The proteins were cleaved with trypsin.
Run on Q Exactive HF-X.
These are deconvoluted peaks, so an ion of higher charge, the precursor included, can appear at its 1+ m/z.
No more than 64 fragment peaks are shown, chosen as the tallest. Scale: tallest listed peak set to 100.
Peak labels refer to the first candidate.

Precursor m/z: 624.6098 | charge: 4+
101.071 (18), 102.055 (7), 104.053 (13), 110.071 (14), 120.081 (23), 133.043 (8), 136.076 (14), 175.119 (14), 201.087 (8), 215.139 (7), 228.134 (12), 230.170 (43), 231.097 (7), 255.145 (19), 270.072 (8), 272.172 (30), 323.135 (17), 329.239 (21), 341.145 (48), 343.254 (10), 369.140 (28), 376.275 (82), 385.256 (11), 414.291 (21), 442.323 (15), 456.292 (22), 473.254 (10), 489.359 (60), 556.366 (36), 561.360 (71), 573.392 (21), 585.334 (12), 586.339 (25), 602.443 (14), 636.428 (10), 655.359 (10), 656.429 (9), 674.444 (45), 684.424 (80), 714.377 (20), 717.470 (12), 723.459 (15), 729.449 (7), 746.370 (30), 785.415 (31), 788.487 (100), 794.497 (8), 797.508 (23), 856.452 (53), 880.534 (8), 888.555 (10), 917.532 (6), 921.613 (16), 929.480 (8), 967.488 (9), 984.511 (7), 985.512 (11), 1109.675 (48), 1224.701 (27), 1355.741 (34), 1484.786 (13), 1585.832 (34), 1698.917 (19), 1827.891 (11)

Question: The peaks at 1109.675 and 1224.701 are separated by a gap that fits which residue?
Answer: Spacing 115.026 -> aspartate (D), residue mass 115.027.

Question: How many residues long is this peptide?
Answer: A total of 16 residues.

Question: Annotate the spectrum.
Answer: 101.071 -> imm Q; 102.055 -> imm E; 104.053 -> imm M; 230.170 -> cleaved tag; 329.239 -> b1; 376.275 -> y1; 442.323 -> b2; 556.366 -> b3; 656.429 -> a4; 684.424 -> b4; 797.508 -> b5; 921.613 -> y4; 1109.675 -> y6; 1224.701 -> y7; 1355.741 -> y8; 1484.786 -> y9; 1585.832 -> y10; 1698.917 -> y11

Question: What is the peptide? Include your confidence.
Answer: [TMT6plex]-VINQILTEMDGMSTK[TMT6plex]K[TMT6plex] (high, 99%)

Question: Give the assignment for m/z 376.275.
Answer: The peak at m/z 376.275 comes from y1, that is, the last residue (K), charge 1+.